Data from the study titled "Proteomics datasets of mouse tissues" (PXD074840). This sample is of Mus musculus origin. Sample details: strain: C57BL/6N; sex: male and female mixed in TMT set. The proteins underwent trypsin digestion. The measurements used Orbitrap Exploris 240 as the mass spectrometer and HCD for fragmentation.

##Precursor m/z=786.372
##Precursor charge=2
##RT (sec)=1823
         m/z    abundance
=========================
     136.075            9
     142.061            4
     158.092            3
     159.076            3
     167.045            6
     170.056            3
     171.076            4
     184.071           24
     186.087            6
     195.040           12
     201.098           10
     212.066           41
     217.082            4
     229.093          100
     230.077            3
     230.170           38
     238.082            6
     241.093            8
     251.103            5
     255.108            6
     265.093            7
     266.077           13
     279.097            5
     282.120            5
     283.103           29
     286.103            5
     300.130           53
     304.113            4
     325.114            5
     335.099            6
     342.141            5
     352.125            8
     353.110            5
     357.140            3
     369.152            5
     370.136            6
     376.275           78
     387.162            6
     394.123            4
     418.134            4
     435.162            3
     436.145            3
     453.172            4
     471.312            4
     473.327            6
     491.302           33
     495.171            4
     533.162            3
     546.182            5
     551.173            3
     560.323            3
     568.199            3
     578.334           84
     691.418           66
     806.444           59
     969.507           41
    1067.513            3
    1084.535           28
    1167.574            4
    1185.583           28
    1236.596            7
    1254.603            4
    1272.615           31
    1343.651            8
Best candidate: NNASTDYDLSDK(tmt) (prob. 99%)
Modifications: a TMT 6/10/11-plex tag on K12 | Monoisotopic mass: 1570.7314 Da | Intensity explained: 82% | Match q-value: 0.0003 | Residues the ladder does not order: none
What each peak is: 136.075 is imm. Y; 158.092 is int(NA-CO); 159.076 is int(AS); 186.087 is int(NA); 201.098 is a2+; 212.066 is b2-NH3+; 217.082 is int(TD); 229.093 is b2+; 230.170 is intact tag; 251.103 is int(DY-CO); 279.097 is int(DY); 282.120 is b3-H2O+; 283.103 is b3-NH3+; 286.103 is int(STD-H2O); 300.130 is b3+; 304.113 is int(STD); 369.152 is b4-H2O+; 370.136 is b4-NH3+; 376.275 is y1+; 387.162 is b4+; 394.123 is int(DYD); 491.302 is y2+; 495.171 is int(TDYD); 560.323 is y3-H2O+; 578.334 is y3+; 691.418 is y4+; 806.444 is y5+; 969.507 is y6+; 1067.513 is y7-NH3+; 1084.535 is y7+; 1167.574 is y8-H2O+; 1185.583 is y8+; 1254.603 is y9-H2O+; 1272.615 is y9+; 1343.651 is y10+